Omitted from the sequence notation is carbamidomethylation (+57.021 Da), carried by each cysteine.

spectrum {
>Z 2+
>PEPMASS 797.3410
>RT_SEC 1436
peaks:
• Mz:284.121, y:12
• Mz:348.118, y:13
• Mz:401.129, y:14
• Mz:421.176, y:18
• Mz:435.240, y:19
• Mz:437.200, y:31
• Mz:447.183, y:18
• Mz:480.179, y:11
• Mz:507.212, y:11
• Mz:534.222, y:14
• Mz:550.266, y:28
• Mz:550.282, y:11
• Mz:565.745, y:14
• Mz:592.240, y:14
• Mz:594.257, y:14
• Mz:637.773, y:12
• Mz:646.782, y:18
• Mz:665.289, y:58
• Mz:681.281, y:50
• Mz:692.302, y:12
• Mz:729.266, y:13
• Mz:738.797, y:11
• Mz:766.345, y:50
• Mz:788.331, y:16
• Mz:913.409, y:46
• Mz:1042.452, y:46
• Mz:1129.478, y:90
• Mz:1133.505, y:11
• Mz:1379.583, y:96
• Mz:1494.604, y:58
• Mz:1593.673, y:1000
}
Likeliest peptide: VDSYSEFTDDKCK (0.99)
Error: +0.6 ppm
Intensity explained: 90%
Cleavages seen: 10 of 12
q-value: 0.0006
Peptide ends: one end was not made by the enzyme
Order not shown by the fragments: K11-K13
Annotated peaks: 284.121 is b3-H2O, 435.240 is y3, 447.183 is b4-H2O, 534.222 is b5-H2O, 550.266 is y4, 637.773 is y10-H2O²⁺, 646.782 is y10²⁺, 665.289 is y5, 681.281 is b6, 738.797 is y12-H2O²⁺, 766.345 is y6, 788.331 is prec-H2O²⁺, 913.409 is y7, 1042.452 is y8, 1129.478 is y9, 1379.583 is y11, 1494.604 is y12, 1593.673 is prec

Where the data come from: In terms of species, the sample is from Flavobacterium johnsoniae. The sample: medium: CYE medium. The protease used was trypsin. The data come from timsTOF Pro.